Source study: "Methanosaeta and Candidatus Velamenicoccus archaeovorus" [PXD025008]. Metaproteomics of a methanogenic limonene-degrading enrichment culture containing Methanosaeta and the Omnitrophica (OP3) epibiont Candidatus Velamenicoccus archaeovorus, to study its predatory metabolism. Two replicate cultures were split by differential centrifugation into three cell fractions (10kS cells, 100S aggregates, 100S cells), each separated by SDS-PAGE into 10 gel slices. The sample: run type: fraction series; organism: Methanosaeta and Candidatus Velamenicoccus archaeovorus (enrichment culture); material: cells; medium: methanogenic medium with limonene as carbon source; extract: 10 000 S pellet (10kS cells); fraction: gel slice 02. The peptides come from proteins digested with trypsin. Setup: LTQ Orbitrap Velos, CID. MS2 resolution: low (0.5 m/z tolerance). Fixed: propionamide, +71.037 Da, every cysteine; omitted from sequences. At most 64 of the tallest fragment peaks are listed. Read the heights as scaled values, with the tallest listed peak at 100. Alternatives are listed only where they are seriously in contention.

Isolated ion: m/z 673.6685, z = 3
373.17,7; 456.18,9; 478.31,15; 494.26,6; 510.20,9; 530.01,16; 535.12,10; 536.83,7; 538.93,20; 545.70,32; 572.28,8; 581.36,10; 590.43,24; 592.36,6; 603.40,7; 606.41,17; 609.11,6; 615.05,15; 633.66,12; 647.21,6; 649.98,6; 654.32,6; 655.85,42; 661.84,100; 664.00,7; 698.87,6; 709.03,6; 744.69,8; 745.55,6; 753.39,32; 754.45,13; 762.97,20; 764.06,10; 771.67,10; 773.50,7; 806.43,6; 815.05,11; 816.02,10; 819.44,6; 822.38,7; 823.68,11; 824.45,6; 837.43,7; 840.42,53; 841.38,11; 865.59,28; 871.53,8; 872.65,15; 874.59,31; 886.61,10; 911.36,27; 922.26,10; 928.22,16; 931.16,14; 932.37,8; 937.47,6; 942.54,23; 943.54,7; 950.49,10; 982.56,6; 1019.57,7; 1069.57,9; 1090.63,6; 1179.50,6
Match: ASLTTESFISAASFQETTK [99%]
Mass error: -0.4 ppm
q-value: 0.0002
Observed mass: 2017.984 Da
Marked peaks:
373.17,7 b(4); 456.18,9 b(5)-H2O or y(8)++; 478.31,15 y(4); 494.26,6 ?; 510.20,9 ?; 530.01,16 ?; 535.12,10 y(10)++; 536.83,7 ?; 538.93,20 ?; 545.70,32 b(11)-H2O++; 572.28,8 ?; 581.36,10 b(12)-H2O++; 590.43,24 b(12)++; 592.36,6 ?; 603.40,7 b(6); 606.41,17 y(5); 609.11,6 ?; 615.05,15 ?; 633.66,12 ?; 647.21,6 ?; 649.98,6 ?; 654.32,6 ?; 655.85,42 ?; 661.84,100 ?; 664.00,7 ?; 698.87,6 ?; 709.03,6 y(13)++; 744.69,8 ?; 745.55,6 ?; 753.39,32 y(6); 754.45,13 y(6) 13C; 762.97,20 ?; 764.06,10 ?; 771.67,10 b(15)++; 773.50,7 y(14)++; 806.43,6 ?; 815.05,11 y(15)-H2O++; 816.02,10 ?; 819.44,6 b(8)-H2O; 822.38,7 y(7)-H2O; 823.68,11 ?; 824.45,6 ?; 837.43,7 b(8); 840.42,53 y(7); 841.38,11 y(7) 13C; 865.59,28 y(16)-H2O++; 871.53,8 ?; 872.65,15 ?; 874.59,31 y(16)++; 886.61,10 b(17)++; 911.36,27 y(8); 922.26,10 ?; 928.22,16 b(18)-H2O++; 931.16,14 y(17)++; 932.37,8 ?; 937.47,6 ?; 942.54,23 ?; 943.54,7 ?; 950.49,10 b(9); 982.56,6 y(9); 1019.57,7 b(10)-H2O; 1069.57,9 y(10); 1090.63,6 b(11)-H2O; 1179.50,6 b(12)